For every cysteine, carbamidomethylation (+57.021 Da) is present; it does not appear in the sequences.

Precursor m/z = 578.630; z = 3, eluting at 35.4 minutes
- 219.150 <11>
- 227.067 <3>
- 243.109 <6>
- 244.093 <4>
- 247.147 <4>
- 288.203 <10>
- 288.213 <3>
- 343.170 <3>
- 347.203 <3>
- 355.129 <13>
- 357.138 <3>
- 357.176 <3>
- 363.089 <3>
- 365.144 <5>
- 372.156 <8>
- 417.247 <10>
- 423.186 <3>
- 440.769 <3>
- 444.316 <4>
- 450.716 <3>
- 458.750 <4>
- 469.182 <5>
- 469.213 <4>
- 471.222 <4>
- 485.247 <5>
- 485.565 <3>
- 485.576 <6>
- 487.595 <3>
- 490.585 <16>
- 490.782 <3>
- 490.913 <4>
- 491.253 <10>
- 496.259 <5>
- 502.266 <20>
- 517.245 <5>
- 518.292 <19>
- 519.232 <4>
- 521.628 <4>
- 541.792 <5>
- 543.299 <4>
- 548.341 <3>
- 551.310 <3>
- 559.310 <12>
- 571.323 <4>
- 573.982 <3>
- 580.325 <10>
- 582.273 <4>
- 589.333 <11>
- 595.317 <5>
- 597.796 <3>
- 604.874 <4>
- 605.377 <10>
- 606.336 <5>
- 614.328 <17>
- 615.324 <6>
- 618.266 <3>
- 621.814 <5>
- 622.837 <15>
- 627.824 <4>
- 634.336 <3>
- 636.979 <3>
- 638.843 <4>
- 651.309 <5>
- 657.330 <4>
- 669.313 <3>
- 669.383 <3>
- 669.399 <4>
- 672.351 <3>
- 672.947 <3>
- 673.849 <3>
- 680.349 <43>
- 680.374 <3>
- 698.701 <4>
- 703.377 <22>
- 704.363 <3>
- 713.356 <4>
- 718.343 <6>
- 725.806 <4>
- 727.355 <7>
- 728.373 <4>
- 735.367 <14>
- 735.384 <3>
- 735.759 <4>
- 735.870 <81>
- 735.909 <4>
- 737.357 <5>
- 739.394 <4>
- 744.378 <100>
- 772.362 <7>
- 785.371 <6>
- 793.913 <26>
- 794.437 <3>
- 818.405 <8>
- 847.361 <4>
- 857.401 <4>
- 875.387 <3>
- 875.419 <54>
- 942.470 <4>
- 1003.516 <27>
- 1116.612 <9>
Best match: FVQDQLKGDNATELR (high)
Chemical formula: C74H120N22O26; Backbone bonds with an ion: 13 of 14; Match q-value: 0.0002; Measured neutral mass: 1732.868 Da; Order taken from the database: L14-R15
Labelled peaks: y2 at 288.203 | y3 at 417.247 | y4 at 518.292 | y5 at 589.333 | y6 at 703.377 | y7 at 818.405 | y8 at 875.419 | y9 at 1003.516 | y9²⁺ at 502.266 | y10 at 1116.612 | y11²⁺ at 622.837 | y12²⁺ at 680.349 | y13²⁺ at 744.378 | y14²⁺ at 793.913 | b2 at 247.147 | b8²⁺ at 458.750 | y5-H2O at 571.323 | y11-NH3²⁺ at 614.328 | y13-H2O²⁺ at 735.367 | y13-NH3²⁺ at 735.870 | b6-H2O at 713.356 | a2 at 219.150 | a3 at 347.203 | internal QD at 244.093 | internal DQL at 357.176 | internal QDQ at 372.156 | internal VQDQ at 471.222

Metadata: Sample: Adineta vaga. The peptides come from proteins digested with trypsin. Instrument of acquisition: timsTOF Pro.